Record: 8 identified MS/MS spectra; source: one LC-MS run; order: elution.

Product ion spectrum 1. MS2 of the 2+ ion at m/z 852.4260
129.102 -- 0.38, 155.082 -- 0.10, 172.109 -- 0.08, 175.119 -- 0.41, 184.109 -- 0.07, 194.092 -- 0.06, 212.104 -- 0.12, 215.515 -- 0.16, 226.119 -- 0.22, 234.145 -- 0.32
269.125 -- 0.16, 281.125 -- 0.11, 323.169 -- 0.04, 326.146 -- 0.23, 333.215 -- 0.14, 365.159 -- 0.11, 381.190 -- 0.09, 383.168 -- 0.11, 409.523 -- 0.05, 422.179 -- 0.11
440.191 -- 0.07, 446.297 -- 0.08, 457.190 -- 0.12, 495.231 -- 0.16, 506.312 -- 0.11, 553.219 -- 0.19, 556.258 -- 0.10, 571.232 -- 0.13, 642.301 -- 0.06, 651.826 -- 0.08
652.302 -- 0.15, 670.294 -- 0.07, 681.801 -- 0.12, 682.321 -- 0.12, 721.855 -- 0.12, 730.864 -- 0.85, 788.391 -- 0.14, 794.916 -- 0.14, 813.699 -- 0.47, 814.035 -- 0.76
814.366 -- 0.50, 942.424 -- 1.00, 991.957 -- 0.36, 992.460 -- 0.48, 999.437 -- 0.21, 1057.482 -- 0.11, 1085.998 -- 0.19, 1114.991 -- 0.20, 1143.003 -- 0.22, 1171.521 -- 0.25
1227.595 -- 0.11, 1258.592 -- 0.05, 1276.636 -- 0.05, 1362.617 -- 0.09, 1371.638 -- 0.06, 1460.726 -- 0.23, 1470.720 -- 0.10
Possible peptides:
- DKPSSENNEEKLVSK (90%)
Explained intensity: 24% | Backbone bonds with an ion: 6 of 14 | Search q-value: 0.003 | Organism: Mus musculus
What each peak is: 234.145 y_2; 333.215 y_3; 446.297 y_4; 1276.636 y_11; 1460.726 y_13; 730.864 y_13²⁺; 794.916 y_14²⁺; 1371.638 b_12; 1470.720 b_13; 129.102 y_1-H2O; 721.855 y_13-H2O²⁺; 226.119 b_2-H2O; 323.169 b_3-H2O
Looks chimeric with: GGPGGGGMVGGGGHRPHEGPGGSMGSGHR (3+, m/z 851.71): 175.119 y_1; 212.104 b_3; 269.125 b_4; 326.146 b_5; 383.168 b_6; 440.191 b_7; 571.232 b_8; 670.294 b_9; 942.424 y_10; 999.437 y_11

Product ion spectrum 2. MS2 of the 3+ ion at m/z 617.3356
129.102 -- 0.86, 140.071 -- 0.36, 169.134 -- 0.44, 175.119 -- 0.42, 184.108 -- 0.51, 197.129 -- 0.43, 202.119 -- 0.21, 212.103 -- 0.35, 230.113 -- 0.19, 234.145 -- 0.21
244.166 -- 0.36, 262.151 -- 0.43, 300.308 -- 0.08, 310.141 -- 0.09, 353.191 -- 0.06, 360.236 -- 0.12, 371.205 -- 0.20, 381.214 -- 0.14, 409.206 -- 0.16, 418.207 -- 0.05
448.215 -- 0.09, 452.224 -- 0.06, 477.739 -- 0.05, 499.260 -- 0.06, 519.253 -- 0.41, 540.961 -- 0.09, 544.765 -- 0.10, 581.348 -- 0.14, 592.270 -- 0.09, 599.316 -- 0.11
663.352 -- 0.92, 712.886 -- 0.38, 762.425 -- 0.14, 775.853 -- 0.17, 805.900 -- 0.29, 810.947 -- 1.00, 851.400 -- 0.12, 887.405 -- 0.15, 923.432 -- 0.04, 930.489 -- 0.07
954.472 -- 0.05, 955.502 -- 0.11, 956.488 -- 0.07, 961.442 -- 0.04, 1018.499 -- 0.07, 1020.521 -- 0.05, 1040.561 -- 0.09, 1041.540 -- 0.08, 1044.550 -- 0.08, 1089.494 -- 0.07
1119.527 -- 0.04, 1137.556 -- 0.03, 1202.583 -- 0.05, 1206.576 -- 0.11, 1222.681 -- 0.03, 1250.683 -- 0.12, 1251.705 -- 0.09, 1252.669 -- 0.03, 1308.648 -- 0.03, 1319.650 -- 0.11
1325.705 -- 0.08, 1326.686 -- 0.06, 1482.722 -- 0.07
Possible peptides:
- QTPVVPFRESQPLHSK (90%)
Explained intensity: 43% | Backbone bonds with an ion: 7 of 15 | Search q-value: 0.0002 | Organism: Mus musculus
What each peak is: 234.145 y_2; 371.205 y_3; 581.348 y_5; 1325.705 y_11; 663.352 y_11²⁺; 712.886 y_12²⁺; 762.425 y_13²⁺; 810.947 y_14²⁺; 230.113 b_2; 129.102 y_1-H2O; 353.191 y_3-H2O; 212.103 b_2-H2O; 310.141 b_3-NH3; 409.206 b_4-NH3; 202.119 a_2

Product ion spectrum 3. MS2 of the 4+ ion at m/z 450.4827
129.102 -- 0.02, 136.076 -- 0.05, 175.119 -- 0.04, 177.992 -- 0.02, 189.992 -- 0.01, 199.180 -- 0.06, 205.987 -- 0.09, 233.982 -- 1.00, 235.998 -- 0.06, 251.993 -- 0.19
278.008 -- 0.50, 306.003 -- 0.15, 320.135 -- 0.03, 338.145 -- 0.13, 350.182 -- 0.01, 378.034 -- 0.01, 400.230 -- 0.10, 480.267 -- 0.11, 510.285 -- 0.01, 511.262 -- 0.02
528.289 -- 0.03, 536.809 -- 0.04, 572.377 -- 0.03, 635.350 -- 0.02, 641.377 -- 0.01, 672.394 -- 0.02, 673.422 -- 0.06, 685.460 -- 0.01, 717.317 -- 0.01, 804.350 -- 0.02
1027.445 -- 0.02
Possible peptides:
- DYTSHLSPGSIIQPQR (90%)
Explained intensity: 11% | Backbone bonds with an ion: 6 of 15 | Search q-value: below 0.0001 | Organism: Mus musculus
What each peak is: 175.119 y_1; 400.230 y_3; 528.289 y_4; 641.377 y_5; 717.317 b_6; 804.350 b_7; 511.262 y_4-NH3; 1027.445 b_10-H2O; 136.076 imm. Y

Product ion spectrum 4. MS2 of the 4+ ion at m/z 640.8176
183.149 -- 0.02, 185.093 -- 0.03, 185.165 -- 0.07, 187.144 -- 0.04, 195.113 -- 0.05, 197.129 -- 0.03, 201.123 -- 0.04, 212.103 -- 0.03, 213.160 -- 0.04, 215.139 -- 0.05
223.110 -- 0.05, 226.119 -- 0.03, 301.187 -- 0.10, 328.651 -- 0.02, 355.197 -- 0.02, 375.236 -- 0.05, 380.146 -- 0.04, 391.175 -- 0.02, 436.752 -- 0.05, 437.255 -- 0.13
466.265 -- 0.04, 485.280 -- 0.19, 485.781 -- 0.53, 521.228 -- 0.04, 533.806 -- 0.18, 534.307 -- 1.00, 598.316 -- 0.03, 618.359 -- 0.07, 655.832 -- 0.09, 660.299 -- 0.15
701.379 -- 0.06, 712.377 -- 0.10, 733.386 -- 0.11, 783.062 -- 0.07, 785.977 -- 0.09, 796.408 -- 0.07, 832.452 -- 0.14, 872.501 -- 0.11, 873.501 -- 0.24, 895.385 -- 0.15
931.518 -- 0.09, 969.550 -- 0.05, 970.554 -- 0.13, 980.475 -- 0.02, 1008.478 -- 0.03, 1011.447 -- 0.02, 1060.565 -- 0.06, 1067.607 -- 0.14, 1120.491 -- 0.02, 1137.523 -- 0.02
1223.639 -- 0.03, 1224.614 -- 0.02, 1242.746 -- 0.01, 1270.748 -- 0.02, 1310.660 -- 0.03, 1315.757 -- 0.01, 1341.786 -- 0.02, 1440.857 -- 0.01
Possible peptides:
- FCNRYPNIELSYEVVDKDSIR (99%)
Explained intensity: 22% | Backbone bonds with an ion: 13 of 20 | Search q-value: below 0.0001 | Organism: Mus musculus
What each peak is: 375.236 y_3; 618.359 y_5; 733.386 y_6; 832.452 y_7; 931.518 y_8; 466.265 y_8²⁺; 1060.565 y_9; 1223.639 y_10; 1310.660 y_11; 655.832 y_11²⁺; 712.377 y_12²⁺; 521.228 b_4; 391.175 b_6²⁺; 895.385 b_7; 1008.478 b_8; 1137.523 b_9; 1120.491 b_9-NH3; 980.475 a_8; 380.146 SYE internal

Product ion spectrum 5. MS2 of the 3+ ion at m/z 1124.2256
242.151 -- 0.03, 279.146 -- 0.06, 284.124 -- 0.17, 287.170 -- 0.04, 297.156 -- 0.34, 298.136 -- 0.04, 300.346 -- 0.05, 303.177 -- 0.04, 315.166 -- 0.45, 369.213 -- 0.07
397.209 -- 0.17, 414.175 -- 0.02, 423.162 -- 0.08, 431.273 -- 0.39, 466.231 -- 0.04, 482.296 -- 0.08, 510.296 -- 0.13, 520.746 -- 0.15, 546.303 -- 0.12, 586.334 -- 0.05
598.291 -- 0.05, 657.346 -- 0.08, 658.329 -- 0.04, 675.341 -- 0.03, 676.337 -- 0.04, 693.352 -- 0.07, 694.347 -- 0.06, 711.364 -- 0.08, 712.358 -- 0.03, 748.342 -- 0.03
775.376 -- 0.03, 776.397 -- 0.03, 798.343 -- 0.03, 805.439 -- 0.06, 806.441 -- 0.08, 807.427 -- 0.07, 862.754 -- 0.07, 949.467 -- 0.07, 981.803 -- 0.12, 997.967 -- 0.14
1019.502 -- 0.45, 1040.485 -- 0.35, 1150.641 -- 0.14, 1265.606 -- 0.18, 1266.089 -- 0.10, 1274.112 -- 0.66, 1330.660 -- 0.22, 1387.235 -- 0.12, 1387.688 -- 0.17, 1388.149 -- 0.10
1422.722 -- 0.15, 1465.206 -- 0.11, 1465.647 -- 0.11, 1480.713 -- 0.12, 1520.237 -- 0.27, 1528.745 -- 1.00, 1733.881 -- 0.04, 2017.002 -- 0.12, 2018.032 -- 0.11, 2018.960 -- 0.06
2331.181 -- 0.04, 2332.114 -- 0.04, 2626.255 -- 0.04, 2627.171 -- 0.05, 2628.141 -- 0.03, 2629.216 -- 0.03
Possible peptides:
- NSLPDALLPNLLDRTPNEEIDHQNDDQRK (90%)
Explained intensity: 69% | Backbone bonds with an ion: 10 of 28 | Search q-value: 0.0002 | Organism: Mus musculus
What each peak is: 431.273 y_3; 546.303 y_4; 775.376 y_6; 1040.485 y_8; 520.746 y_8²⁺; 997.967 y_16²⁺; 1274.112 y_21²⁺; 1330.660 y_22²⁺; 1422.722 y_24²⁺; 1528.745 y_26²⁺; 1019.502 y_26³⁺; 315.166 b_3; 598.291 b_6; 711.364 b_7; 2331.181 b_21; 1265.606 y_21-NH3²⁺; 1520.237 y_26-NH3²⁺; 297.156 b_3-H2O; 298.136 b_3-NH3; 693.352 b_7-H2O; 694.347 b_7-NH3; 806.441 b_8-H2O; 807.427 b_8-NH3; 287.170 a_3; 284.124 PDA internal; 397.209 LPDA internal; 510.296 PDALL internal

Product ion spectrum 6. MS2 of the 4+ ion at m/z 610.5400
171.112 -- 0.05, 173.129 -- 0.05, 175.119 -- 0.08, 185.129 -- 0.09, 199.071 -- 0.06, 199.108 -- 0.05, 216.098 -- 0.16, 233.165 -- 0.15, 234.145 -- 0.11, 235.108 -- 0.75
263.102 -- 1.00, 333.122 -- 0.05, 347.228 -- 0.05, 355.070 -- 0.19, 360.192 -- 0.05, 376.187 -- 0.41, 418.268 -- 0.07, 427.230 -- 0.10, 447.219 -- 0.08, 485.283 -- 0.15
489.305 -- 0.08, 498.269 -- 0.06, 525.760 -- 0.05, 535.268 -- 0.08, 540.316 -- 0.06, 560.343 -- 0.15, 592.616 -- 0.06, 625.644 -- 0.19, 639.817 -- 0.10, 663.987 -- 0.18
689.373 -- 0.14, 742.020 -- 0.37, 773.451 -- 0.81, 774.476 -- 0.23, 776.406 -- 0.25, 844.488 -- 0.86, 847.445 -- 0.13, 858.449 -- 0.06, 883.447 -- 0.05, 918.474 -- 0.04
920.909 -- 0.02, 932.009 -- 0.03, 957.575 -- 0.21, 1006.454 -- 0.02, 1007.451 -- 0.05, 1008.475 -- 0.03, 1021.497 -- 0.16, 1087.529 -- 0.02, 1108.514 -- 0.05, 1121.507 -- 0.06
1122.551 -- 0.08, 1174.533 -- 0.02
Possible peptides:
- TNSFDVPREDLDRLMDACVSR (90%)
Explained intensity: 16% | Backbone bonds with an ion: 8 of 20 | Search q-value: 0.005 | Organism: Mus musculus
What each peak is: 175.119 y_1; 535.268 y_5; 525.760 y_9²⁺; 639.817 y_11²⁺; 592.616 y_15³⁺; 625.644 y_16³⁺; 663.987 y_17³⁺; 742.020 y_19³⁺; 216.098 b_2; 199.071 b_2-NH3
Looks chimeric with: DFLAGGVAAAISK (2+, m/z 610.34): 234.145 y_2; 263.102 b_2; 347.228 y_3; 376.187 b_3; 418.268 y_4; 489.305 y_5; 560.343 y_6; 773.451 y_9; 844.488 y_10; 957.575 y_11

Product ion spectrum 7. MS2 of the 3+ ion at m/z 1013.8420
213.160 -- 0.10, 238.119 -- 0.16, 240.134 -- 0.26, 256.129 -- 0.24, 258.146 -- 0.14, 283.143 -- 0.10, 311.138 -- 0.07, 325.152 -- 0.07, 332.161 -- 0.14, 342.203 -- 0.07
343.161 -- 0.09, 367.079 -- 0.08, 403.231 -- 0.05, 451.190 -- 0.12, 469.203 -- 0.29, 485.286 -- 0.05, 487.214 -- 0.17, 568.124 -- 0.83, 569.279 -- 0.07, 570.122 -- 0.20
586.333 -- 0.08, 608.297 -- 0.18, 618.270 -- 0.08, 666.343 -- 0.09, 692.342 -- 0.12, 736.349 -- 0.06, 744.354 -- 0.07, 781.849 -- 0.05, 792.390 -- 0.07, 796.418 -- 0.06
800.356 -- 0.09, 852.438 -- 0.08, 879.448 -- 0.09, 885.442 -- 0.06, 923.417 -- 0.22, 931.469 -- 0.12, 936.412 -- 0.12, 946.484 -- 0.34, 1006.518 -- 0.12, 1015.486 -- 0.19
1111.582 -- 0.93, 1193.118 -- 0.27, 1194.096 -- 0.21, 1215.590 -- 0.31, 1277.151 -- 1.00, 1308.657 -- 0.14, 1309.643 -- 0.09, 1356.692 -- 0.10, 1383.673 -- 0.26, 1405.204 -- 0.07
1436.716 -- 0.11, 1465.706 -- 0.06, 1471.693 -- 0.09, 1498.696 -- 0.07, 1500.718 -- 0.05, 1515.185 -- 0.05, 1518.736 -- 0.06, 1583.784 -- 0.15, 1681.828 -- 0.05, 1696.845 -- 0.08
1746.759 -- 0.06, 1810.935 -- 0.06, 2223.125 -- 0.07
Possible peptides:
- SGSPGTPAYPLSDLLFQSYQERELQQK (90%)
Explained intensity: 44% | Backbone bonds with an ion: 9 of 26 | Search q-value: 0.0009 | Organism: Mus musculus
What each peak is: 403.231 y_3; 1308.657 y_10; 1436.716 y_11; 1583.784 y_12; 792.390 y_12²⁺; 1696.845 y_13; 1006.518 y_16²⁺; 1111.582 y_18²⁺; 1193.118 y_19²⁺; 1277.151 y_21²⁺; 487.214 b_6; 258.146 y_2-NH3; 311.138 b_4-H2O; 469.203 b_6-H2O; 800.356 b_9-H2O; 238.119 PGT-H2O internal; 256.129 PGT internal; 332.161 PAY internal; 342.203 DLL internal; 343.161 SPGT internal

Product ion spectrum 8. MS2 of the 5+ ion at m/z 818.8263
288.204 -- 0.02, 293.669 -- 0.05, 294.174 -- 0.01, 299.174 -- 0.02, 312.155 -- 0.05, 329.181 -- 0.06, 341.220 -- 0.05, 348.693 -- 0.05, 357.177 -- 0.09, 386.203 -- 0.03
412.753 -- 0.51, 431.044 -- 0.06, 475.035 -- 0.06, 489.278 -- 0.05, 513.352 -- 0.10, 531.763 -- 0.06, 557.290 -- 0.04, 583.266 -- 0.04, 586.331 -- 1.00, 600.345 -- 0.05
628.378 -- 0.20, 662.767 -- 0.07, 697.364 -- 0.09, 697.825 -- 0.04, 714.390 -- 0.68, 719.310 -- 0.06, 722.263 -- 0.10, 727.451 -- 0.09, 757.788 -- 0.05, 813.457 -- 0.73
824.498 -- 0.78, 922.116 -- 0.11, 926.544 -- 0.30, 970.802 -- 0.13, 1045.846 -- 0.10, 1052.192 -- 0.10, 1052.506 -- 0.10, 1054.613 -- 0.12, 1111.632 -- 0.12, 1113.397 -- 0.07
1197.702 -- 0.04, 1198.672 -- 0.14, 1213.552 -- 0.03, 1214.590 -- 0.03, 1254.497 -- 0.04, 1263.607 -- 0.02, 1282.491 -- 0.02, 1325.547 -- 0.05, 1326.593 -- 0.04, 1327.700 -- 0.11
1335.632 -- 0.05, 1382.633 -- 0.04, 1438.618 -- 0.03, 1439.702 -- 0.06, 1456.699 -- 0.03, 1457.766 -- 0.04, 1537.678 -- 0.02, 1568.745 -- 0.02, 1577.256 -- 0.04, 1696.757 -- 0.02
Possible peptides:
- (+42.01)-SNLKPDVEHCTGAGTGSPLEEEVRTLFVSGLPVDIKPR (90%)
Explained intensity: 31% | Backbone bonds with an ion: 11 of 37 | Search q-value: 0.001 | Organism: Mus musculus
What each peak is: 513.352 y_4; 628.378 y_5; 727.451 y_6; 824.498 y_7; 412.753 y_7²⁺; 357.177 b_3; 531.763 b_9²⁺; 583.266 b_10²⁺; 697.825 b_13²⁺; 1696.757 b_17; 970.802 b_27³⁺; 1577.256 b_30²⁺; 1568.745 b_30-NH3²⁺; 329.181 a_3; 312.155 PDV internal

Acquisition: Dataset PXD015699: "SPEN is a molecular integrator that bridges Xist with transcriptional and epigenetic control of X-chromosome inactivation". This one is from Mus musculus. The study asks how the Xist-binding protein SPEN mediates gene silencing during X-chromosome loss of activity in mouse embryos and embryonic stem cells. Proteomics after GFP-trap pull-down from nuclear extracts was used to identify protein partners of SPEN's SPOC domain. The sample: material: nuclear extract; extract: GFP-trap immunoprecipitate. Enzyme: trypsin. Spectra were acquired by HCD fragmentation; the instrument was Q Exactive HF-X.